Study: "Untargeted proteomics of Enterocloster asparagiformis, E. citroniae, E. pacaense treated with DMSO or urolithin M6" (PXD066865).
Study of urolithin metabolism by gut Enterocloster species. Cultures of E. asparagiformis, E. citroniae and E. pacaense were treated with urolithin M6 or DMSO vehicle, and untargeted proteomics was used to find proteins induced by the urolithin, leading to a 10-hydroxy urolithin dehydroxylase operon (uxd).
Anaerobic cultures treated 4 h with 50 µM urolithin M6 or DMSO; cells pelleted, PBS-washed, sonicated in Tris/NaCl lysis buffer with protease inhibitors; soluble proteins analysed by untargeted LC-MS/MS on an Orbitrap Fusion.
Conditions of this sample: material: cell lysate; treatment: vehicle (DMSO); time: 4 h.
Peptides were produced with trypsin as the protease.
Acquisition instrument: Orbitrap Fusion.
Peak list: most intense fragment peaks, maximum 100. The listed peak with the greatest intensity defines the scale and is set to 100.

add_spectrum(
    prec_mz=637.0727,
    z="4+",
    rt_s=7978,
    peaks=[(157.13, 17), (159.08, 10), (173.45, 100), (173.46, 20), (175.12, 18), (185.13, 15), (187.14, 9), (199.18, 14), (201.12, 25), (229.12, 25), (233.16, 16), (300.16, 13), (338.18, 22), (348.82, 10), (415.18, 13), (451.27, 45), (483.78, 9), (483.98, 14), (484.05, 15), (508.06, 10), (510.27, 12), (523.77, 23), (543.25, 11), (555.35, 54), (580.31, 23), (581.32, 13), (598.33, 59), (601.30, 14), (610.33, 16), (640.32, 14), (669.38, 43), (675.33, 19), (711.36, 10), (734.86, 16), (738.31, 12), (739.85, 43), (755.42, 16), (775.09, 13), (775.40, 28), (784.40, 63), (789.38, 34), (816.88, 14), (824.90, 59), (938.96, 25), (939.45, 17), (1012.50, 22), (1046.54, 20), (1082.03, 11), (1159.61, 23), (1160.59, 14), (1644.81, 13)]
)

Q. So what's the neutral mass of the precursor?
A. M = (m/z − 1.00728) × 4 = 2544.262 Da.

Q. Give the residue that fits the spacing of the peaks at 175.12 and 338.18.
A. Gap of 163.06 observed, consistent with residue mass 163.06 for tyrosine (Y).

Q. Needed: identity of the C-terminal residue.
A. Arginine, i.e. R.

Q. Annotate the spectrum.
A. 157.13 [LA-CO internal], 175.12 [y1], 185.13 [LA internal], 201.12 [a2], 229.12 [b2], 300.16 [AEV internal], 338.18 [y2], 451.27 [y3], 543.25 [b5], 581.32 [y4-NH3], 598.33 [y4], 669.38 [y5], 675.33 [b13++], 739.85 [b14++], 784.40 [y6], 789.38 [b15++], 824.90 [b16++], 938.96 [b18++]

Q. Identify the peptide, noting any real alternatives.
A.
1. DIENAKADGNHLAEVALDAFIYR, 99%

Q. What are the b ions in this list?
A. b2, b5, b13, b14, b15, b16 and b18.

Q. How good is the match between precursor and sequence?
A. The theoretical value, m/z 637.0725, yields a relative error of +0.3 ppm.